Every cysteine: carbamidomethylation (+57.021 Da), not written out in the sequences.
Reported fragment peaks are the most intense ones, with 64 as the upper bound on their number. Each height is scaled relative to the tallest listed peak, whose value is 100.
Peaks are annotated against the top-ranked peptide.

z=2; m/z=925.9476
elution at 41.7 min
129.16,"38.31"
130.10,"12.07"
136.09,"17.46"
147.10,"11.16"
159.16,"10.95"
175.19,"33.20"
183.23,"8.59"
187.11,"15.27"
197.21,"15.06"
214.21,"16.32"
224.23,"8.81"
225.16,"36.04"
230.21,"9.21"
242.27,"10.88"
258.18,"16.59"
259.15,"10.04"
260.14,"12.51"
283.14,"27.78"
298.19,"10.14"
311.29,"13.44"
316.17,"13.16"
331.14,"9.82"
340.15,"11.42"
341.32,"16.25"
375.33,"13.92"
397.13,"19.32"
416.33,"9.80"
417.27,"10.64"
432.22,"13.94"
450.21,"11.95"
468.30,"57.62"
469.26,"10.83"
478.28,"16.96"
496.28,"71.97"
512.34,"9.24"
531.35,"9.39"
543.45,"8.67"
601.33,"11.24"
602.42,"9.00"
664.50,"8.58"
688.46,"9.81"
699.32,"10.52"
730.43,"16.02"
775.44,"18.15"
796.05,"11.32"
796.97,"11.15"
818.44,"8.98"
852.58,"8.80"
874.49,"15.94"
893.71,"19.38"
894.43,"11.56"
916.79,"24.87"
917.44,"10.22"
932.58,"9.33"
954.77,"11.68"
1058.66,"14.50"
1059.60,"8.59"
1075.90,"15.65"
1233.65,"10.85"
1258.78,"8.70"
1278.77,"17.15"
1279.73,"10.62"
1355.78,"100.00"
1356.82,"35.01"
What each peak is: 175.19 -> y1 +R; 375.33 -> y3 +AE; 601.33 -> y5 +PE; 688.46 -> y6 +S; 874.49 -> y8 +VS; 1258.78 -> y12; 1355.78 -> y13 +P; 225.16 -> b2 +HS; 340.15 -> b3 +D; 397.13 -> b4 +G; 496.28 -> b5 +V; 664.50 -> b7 +PA; 478.28 -> b5-H2O; 197.21 -> a2; 468.30 -> a5; 775.44 -> y7 or b8-H2O; 1058.66 -> y10 or b11-H2O; 1356.82 -> y13 13C
Hits: {"HSDGVPAEALVSSPEAER": "very high"}
PTMs: none | Monoisotopic mass: 1849.8806 Da | Mass error: +0.0 ppm | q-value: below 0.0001 | Order taken from the database: H1-S2, E8-L10, V11-S12, P14-E15, A16-E17

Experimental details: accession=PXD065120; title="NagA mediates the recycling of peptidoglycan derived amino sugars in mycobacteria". The origin of the sample is Mycolicibacterium smegmatis. Sample details: material: whole cells; medium: Middlebrook 7H9; time: mid-exponential phase (OD600 0.8); genotype: wild type. Cleavage enzyme: trypsin. Acquisition was done on Orbitrap Fusion. The fragment scans are low resolution (about ±0.5 m/z).